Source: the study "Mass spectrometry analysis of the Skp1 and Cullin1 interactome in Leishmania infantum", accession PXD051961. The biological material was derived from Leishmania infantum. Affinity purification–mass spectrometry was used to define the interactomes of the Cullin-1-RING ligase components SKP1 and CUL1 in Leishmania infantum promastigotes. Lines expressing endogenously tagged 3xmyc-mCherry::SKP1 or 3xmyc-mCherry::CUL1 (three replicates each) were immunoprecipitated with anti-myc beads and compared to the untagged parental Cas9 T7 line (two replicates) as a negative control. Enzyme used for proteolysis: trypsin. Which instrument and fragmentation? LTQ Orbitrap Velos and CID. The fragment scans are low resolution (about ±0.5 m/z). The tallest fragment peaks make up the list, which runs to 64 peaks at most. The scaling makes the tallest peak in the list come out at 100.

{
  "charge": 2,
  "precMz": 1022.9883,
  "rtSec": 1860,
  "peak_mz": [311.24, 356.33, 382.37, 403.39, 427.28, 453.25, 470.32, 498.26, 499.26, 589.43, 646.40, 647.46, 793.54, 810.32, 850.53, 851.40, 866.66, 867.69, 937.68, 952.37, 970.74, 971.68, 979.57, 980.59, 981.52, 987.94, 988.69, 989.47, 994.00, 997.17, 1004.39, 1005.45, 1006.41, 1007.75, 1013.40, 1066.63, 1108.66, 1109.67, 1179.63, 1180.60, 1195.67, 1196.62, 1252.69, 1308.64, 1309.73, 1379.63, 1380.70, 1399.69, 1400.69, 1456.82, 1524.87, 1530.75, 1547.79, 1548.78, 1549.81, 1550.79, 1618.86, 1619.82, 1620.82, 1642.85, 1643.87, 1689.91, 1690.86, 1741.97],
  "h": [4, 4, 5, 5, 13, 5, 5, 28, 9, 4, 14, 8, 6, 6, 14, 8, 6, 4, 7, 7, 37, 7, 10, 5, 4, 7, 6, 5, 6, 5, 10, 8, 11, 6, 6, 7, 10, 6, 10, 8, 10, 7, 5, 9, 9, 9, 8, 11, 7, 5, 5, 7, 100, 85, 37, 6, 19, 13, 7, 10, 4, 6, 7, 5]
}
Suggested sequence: AAAAAAAPAAEAEEGFGWVER
Confidence: confident
Modifications: none
Chemical formula: C90H133N25O30
Calculated mass: 2043.9650 Da
Error: -1.5 ppm
Matched intensity: 73%
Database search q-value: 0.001
Source protein: Small ribosomal subunit protein uS2 (LinJ36.5570, A4IDS4)
Species: Leishmania infantum
Precursor neutral mass: 2043.962 Da
Residues whose order the peaks leave open: P8-A9, E20-R21
Peaks accounted for: 403.39 is y3, 589.43 is y4, 646.40 is y5, 793.54 is y6, 850.53 is y7, 979.57 is y8, 1108.66 is y9, 1179.63 is y10, 1308.64 is y11, 1379.63 is y12, 1547.79 is y14, 1618.86 is y15, 1689.91 is y16, 356.33 is b5, 427.28 is b6, 498.26 is b7, 866.66 is b11, 937.68 is b12, 1066.63 is b13, 1195.67 is b14, 1252.69 is b15, 1399.69 is b16, 1456.82 is b17, 1642.85 is b18, 1741.97 is b19, 1530.75 is y14-NH3, 470.32 is a7, 499.26 is b7 iso1, 647.46 is y5 iso1, 851.40 is y7 iso1, 867.69 is b11 iso1, 980.59 is y8 iso1, 1109.67 is y9 iso1, 1180.60 is y10 iso1, 1196.62 is b14 iso1, 1309.73 is y11 iso1, 1380.70 is y12 iso1, 1400.69 is b16 iso1, 1548.78 is y14 iso1, 1619.82 is y15 iso1, 1643.87 is b18 iso1, 1690.86 is y16 iso1